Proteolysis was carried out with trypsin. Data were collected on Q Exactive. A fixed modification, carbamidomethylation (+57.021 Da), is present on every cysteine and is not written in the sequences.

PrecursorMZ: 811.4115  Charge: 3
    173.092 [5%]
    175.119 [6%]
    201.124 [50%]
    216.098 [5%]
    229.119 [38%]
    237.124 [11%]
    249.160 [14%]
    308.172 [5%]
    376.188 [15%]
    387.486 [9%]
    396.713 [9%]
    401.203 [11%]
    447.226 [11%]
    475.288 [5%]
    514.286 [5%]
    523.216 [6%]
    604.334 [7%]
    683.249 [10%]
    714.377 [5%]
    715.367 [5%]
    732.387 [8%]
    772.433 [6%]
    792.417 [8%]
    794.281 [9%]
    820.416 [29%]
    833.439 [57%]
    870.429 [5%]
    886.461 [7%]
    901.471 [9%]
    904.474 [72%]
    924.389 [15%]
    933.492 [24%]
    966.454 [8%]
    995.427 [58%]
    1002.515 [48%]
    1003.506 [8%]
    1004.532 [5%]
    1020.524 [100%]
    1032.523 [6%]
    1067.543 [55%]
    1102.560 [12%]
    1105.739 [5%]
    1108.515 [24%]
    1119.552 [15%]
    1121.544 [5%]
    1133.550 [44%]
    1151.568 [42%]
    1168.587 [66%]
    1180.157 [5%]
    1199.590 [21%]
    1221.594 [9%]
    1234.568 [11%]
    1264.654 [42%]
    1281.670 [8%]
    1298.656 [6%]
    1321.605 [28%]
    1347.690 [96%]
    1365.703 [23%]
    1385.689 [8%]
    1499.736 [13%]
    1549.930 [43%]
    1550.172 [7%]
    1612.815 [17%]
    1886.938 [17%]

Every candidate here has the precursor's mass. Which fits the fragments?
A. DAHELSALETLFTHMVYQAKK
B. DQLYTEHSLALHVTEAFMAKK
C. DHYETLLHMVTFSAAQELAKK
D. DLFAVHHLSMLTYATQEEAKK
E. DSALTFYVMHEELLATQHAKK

D

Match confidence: high
Peak labels: 173.092 = internal-AT, 201.124 = a2, 229.119 = b2, 308.172 = internal-AVH, 376.188 = b3, 447.226 = b4, 475.288 = y4, 604.334 = y5, 714.377 = y6-H2O, 715.367 = y6-NH3, 732.387 = y6, 792.417 = a7, 820.416 = b7, 833.439 = y7, 886.461 = y8-H2O, 904.474 = y8, 933.492 = b8, 1002.515 = b9-H2O, 1020.524 = b9, 1067.543 = y9, 1102.560 = y19++, 1133.550 = b10-H2O, 1151.568 = b10, 1168.587 = y10, 1264.654 = b11, 1281.670 = y11, 1347.690 = b12-H2O, 1365.703 = b12, 1499.736 = y13, 1612.815 = y14, 1886.938 = y16
Likely co-fragmented peptide: VSLSDSMENEVIAAR, 2+, precursor 810.90. Ions: 175.119 = y1, 772.433 = y7, 901.471 = y8, 1119.552 = y10, 1234.568 = y11, 1321.605 = y12